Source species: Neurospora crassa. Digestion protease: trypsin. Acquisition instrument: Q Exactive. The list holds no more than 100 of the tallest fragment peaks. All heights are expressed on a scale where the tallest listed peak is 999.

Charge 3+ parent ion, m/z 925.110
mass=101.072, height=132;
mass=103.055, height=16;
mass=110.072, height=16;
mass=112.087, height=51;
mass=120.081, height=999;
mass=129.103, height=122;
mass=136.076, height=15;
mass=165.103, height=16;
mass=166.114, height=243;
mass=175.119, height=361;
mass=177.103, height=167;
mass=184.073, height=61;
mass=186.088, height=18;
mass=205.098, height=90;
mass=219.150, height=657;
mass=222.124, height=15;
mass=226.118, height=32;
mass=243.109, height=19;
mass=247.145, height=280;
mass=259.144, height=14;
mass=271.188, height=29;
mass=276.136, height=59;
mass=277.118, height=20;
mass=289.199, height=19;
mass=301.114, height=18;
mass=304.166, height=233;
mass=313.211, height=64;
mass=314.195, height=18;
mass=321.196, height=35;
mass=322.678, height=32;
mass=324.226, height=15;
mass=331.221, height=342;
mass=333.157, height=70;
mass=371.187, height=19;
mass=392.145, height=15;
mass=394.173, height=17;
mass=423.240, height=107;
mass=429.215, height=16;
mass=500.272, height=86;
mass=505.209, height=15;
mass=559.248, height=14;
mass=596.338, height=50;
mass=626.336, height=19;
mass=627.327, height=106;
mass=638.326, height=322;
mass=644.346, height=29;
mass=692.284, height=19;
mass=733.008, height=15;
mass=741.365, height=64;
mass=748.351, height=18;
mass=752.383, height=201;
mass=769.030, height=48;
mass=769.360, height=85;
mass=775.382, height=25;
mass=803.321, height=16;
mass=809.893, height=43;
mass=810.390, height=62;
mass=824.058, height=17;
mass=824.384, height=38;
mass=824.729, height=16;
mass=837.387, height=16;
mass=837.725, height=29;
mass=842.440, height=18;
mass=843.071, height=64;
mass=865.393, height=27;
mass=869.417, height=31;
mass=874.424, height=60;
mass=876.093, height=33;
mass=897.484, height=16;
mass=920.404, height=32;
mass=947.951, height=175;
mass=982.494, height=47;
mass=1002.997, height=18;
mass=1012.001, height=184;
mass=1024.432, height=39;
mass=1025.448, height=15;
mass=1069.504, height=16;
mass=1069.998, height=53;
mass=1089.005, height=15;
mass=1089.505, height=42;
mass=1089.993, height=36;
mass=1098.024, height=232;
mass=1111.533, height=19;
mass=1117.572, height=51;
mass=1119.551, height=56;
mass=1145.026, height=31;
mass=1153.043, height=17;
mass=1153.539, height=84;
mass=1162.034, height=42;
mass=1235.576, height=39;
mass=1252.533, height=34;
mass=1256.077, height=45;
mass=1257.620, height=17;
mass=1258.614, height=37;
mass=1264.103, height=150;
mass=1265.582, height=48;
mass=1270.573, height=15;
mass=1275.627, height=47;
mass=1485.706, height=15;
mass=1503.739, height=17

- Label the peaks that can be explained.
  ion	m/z
y1 +R	175.119
y2 +R	331.221
y2^2	166.114
y5 +PTD	644.346
y5^2	322.678
y8^2 +LQN	500.272
y10 +FE	1275.627
y10^2	638.326
y12 +LD	1503.739
y12^2	752.383
y13^2 +D	809.893
y14^2 +E	874.424
y15^2 +F	947.951
y16^2 +K	1012.001
y17^2 +D	1069.504
y18^2 +G	1098.024
y20^2 +FQ	1235.576
y20^3	824.058
y21^2 +G	1264.103
y21^3	843.071
y22^3 +V	876.093
b2 +FV	247.145
b3 +G	304.166
b11	1270.573
y2-18	313.211
y2-17	314.195
y3-17	429.215
y5-18	626.336
y5-17	627.327
y6-17	741.365
y6-17^2	371.187
y7-17	869.417
y8-17	982.494
y10-18	1257.620
y10-17	1258.614
y16-18^2	1002.997
y18-18^2	1089.005
y18-17^2	1089.505
y19-18^2	1153.043
y19-17^2	1153.539
a2	219.150
internal GF-28	177.103
internal QG	186.088
internal GF	205.098
internal QN	243.109
internal FQ	276.136
internal FE	277.118
internal QGD	301.114
internal GFQ	333.157
internal FED	392.145
immonium Q	101.072
immonium R-17	112.087
immonium F	120.081
y13^2 iso1	810.390

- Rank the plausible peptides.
  * FVGFQGDKFEDLDFELQNPTDRR, 99%